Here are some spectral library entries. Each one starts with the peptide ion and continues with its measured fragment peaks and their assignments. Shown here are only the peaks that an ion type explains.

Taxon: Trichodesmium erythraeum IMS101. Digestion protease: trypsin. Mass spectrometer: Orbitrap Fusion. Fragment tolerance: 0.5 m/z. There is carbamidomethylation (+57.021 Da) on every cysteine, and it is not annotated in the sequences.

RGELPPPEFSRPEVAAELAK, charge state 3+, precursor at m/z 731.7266
129.10 10 a1 or y1-H2O
147.08 14 y1
200.12 5 y2-H2O
218.17 19 y2
331.20 7 y3
343.17 9 b3
456.22 16 b4
457.29 5 b4 isotope
553.30 4 b5
633.81 4 b11++
746.81 11 b13++
747.33 14 b7
796.91 11 b14++
832.38 18 b15++
859.40 7 b8-NH3
867.87 34 b16++
876.34 13 b8
932.40 100 b17++
988.99 25 b18++
1024.44 28 b19++
Confidence: 99%

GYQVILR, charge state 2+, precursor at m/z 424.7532
136.12 83 immonium Y
158.12 6 y1-NH3
175.12 47 y1
193.10 100 a2
221.13 12 b2
271.16 22 y2-NH3
288.21 29 y2
349.14 10 b3
401.34 52 y3
402.26 19 y3 isotope
500.33 69 y4
501.33 29 y4 isotope
628.39 75 y5
629.33 38 y5 isotope
Confidence: 99%

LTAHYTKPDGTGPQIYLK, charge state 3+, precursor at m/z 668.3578
129.17 35 y1-H2O
136.07 31 immonium Y
147.16 23 y1
187.13 15 a2
197.11 16 b2-H2O
242.12 100 y2-H2O
260.15 16 y2
423.21 42 y3 or b4
573.53 22 y15+++
586.26 16 b5
593.26 20 b11++
594.79 18 y11++
734.77 27 b14++
761.38 17 y6
791.39 22 y14++ or b15++
818.46 17 y7
976.55 14 y9
1188.56 24 y11
Confidence: 99%

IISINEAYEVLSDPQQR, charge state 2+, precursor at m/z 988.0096
199.02 24 a2
227.16 33 b2
528.21 100 y4
529.21 39 y4 isotope
643.31 18 y5
724.48 19 b7-NH3
730.29 16 y6
831.31 38 y14++
843.31 17 y7
942.44 17 y8
1071.53 26 y9
Confidence: 99%